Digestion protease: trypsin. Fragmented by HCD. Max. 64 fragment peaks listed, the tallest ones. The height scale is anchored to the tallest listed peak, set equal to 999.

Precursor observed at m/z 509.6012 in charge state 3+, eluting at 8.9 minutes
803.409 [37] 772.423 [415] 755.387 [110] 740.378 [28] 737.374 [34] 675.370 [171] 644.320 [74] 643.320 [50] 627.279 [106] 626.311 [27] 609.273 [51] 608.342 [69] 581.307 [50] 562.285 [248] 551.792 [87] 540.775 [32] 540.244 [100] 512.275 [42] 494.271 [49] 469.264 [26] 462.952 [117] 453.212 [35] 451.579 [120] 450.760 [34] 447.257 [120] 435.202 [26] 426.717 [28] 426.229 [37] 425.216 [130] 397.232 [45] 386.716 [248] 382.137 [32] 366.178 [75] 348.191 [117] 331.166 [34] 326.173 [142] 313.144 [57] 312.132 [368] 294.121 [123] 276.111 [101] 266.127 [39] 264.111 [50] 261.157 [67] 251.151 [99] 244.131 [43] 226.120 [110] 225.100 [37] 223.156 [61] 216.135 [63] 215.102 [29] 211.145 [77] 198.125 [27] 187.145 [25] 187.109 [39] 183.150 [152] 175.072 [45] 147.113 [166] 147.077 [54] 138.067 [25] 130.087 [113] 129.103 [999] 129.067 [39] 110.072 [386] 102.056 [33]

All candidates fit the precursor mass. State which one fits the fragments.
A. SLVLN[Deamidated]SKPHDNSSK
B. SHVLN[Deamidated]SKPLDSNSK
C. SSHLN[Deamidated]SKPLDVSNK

C - SSHLN[Deamidated]SKPLDVSNK. Matches (b and y ions) = 1 for A, 3 for B and 17 for C.

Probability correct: 0.99
Explained peaks: y1 147.113, y2 261.157, y3 348.191, y4 447.257, y5 562.285, y6 675.370, y7 772.423, y7++ 386.716, y8++ 450.760, y10++ 551.792, y12+++ 451.579, b2 175.072, b3 312.132, b4 425.216, b5 540.244, b6 627.279, b8++ 426.717, b10++ 540.775, y1-H2O 129.103, y1-NH3 130.087, y2-NH3 244.131, y3-NH3 331.166, b3-H2O 294.121, b11-H2O++ 581.307, a2 147.077, internal-PL-CO 183.150, internal-VS 187.109, internal-SK-H2O 198.125, internal-PL 211.145, internal-DV 215.102, internal-SK 216.135, internal-HL-CO 223.156, internal-SH 225.100, internal-HL 251.151, internal-PLD 326.173, internal-HLN[Deamidated] 366.178, internal-SHLN[Deamidated] 453.212, internal-PLDVS 512.275, imm H 110.072